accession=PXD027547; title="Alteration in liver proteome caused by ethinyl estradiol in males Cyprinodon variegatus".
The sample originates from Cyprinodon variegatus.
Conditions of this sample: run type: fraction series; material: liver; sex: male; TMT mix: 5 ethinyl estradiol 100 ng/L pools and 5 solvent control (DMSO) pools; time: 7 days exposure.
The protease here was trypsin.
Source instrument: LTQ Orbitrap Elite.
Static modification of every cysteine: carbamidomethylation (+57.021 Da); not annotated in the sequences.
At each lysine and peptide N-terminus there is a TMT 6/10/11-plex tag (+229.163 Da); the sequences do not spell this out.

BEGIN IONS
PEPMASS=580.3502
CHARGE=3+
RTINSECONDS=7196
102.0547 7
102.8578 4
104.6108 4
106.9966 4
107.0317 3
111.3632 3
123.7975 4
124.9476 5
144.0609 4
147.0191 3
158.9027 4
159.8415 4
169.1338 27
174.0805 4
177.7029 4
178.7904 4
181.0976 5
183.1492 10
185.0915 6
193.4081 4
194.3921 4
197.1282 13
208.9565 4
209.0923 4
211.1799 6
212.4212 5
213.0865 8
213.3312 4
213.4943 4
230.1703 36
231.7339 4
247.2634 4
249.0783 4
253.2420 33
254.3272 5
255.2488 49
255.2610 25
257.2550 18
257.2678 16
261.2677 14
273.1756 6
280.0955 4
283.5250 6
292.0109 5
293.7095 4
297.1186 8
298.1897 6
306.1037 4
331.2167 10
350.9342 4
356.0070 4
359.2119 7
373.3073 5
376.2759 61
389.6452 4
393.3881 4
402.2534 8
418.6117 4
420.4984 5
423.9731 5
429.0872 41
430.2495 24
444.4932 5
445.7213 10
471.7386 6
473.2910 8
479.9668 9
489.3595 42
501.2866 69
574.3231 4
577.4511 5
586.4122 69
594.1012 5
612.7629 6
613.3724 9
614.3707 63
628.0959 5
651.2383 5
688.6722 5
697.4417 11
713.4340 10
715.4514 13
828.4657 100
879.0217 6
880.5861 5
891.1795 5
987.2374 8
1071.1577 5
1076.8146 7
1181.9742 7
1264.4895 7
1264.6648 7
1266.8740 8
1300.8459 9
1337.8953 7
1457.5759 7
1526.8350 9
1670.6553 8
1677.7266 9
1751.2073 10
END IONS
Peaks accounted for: {"y1 +K": 376.2759, "y2 +I": 489.3595, "y3 +P": 586.4122, "y3++": 293.7095, "y4 +E": 715.4514, "b1 +E": 359.2119, "b2 +A": 430.2495, "b3 +A": 501.2866, "b4 +I": 614.3707, "b5 +V": 713.4340, "b6 +D": 828.4657, "y4-H2O": 697.4417, "a1": 331.2167, "a2": 402.2534, "a3": 473.2910, "internal PV-CO": 169.1338, "internal DP-CO": 185.0915, "internal PV": 197.1282, "internal DP": 213.0865, "imm(E)": 102.0547, "whole tag": 230.1703}
Suggested sequence: EAAIVDPVEPIK (prob. 99%)
Calculated monoisotopic mass: 1738.0282 Da
Explained intensity: 50%
Cleavages seen: 10 of 11
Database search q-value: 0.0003
From protein: Hydroxyacylglutathione hydrolase, mitochondrial (A0A3Q2DMT0)
Location: 73-84
Protein's organism: Cyprinodon variegatus
Measured neutral mass: 1738.029 Da
Order not shown by the fragments: P7-V8